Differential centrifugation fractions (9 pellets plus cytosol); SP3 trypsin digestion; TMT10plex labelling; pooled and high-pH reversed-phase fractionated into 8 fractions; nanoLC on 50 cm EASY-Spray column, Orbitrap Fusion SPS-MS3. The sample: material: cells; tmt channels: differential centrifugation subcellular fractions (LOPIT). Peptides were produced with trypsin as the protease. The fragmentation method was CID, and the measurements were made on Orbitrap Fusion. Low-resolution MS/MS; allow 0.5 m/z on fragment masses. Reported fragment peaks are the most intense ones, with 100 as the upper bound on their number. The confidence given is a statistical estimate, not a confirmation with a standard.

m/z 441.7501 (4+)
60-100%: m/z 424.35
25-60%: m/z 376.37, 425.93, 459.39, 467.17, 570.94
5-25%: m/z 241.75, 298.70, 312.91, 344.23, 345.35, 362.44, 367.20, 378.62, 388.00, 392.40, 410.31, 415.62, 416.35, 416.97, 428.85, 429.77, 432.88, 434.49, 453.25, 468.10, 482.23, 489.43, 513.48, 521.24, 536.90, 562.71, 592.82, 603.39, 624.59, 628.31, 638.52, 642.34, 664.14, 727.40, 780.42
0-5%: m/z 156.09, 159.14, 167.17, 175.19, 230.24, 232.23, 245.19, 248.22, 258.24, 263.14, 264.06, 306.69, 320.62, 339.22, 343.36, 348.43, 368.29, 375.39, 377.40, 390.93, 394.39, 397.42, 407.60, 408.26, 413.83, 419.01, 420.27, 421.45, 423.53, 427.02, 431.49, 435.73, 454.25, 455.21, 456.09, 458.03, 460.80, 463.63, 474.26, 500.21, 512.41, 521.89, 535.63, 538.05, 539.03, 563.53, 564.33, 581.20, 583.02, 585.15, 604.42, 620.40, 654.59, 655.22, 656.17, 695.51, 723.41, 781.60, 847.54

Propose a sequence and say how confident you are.
* [TMT6plex]-HAWVGHPM[Oxidation]NLK[TMT6plex]: 99%

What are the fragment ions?
imm W 159.14 | b3²⁺ 312.91 | b4²⁺ 362.44 | b1 367.20 | b1 13C 368.29 | y1 376.37 | y1 13C 377.40 | b8³⁺ 388.00 | y5²⁺ 424.35 | b9³⁺ 425.93 | b6²⁺ 459.39 | y2 489.43 | y7²⁺ 521.24 | y8²⁺ 570.94 | y3 603.39 | y3 13C 604.42 | b9²⁺ 638.52 | b4 723.41 | b5 780.42 | b5 13C 781.60 | y5 847.54

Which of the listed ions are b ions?
b1, b3, b4, b5, b6, b8 and b9.

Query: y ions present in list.
y1, y2, y3, y5, y7 and y8.